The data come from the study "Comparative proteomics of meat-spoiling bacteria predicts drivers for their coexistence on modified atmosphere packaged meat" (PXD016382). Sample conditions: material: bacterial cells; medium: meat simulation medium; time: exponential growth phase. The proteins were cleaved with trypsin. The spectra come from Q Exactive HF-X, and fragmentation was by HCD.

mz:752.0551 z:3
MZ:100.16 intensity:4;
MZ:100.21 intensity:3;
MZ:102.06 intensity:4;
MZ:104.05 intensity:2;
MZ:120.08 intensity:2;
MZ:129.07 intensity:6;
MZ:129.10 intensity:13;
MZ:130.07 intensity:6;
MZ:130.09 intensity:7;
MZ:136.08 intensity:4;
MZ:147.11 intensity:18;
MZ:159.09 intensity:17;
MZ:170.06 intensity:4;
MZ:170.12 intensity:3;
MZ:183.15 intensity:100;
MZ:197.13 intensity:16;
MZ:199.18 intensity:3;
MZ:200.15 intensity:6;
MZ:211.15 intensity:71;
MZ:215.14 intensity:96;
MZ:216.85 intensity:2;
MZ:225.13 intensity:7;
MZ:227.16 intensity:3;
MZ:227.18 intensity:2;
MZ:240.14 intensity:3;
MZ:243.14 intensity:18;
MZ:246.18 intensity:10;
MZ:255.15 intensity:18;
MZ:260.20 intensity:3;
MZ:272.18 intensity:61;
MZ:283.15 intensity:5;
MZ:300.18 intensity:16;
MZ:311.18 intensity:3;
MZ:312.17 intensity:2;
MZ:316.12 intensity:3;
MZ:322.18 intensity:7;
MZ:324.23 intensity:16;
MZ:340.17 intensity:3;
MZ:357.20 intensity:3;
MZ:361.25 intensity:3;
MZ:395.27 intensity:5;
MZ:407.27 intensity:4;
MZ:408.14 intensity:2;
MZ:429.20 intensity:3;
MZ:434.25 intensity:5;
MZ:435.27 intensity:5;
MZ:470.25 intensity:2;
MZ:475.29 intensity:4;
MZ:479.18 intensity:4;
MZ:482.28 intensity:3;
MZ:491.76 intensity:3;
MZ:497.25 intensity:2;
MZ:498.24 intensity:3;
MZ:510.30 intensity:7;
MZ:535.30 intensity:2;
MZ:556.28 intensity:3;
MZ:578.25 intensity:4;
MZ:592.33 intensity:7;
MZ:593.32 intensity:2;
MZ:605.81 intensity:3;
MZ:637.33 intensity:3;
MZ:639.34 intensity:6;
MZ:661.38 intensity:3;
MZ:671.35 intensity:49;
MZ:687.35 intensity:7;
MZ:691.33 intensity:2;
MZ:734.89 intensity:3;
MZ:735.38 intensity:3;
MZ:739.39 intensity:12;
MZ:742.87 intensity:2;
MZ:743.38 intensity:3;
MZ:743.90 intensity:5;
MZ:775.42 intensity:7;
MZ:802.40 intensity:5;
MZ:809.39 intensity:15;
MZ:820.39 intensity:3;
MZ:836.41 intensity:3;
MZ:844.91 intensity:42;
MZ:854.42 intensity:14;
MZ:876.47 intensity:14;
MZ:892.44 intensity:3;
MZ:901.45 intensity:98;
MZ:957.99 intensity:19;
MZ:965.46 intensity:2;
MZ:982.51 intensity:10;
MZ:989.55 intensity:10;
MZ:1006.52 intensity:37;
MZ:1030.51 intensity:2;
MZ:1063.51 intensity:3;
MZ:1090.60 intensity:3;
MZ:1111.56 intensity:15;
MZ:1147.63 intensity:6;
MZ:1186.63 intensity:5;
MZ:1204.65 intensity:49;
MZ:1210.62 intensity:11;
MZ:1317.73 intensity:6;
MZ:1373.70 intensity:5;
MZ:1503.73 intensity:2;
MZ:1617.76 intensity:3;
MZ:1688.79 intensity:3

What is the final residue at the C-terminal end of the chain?
K = lysine.

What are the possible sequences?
{"EIPIIADEYVEKDFGTGMVK": "almost certain"}

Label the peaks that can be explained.
147.11 y1 +K, 246.18 y2 +V, 434.25 y4 +GM, 535.30 y5 +T, 739.39 y7 +FG, 854.42 y8 +D, 982.51 y9 +K, 491.76 y9^2+, 1111.56 y10 +E, 556.28 y10^2+, 1210.62 y11 +V, 605.81 y11^2+, 1373.70 y12 +Y, 687.35 y12^2+, 1617.76 y14 +DE, 809.39 y14^2+, 1688.79 y15 +A, 844.91 y15^2+, 901.45 y16^2+ +I, 957.99 y17^2+ +I, 1006.52 y18^2+ +P, 671.35 y18^3+, 243.14 b2 +EI, 129.10 y1-H2O, 130.09 y1-NH3, 836.41 y8-H2O, 742.87 y13-H2O^2+, 892.44 y16-H2O^2+, 225.13 b2-H2O, 322.18 b3-H2O, 435.27 b4-H2O, 102.06 a1, 215.14 a2, 183.15 int IP-CO, 199.18 int II-CO, 211.15 int IP, 227.18 int II, 316.12 int ADE, 324.23 int IPI, 395.27 int PIIA, 408.14 int DEY, 429.20 int IADE, 479.18 int ADEY, 510.30 int PIIAD, 639.34 int PIIADE, 104.05 M immonium, 120.08 F immonium, 136.08 Y immonium
Probably co-isolated: WLGGTLTNWNTIK (2+, m/z 752.41): 260.20 y2, 300.18 b2, 357.20 b3, 361.25 y3, 475.29 y4, 775.42 y6, 876.47 y7, 989.55 y8, 1090.60 y9, 1147.63 y10, 1204.65 y11, 1317.73 y12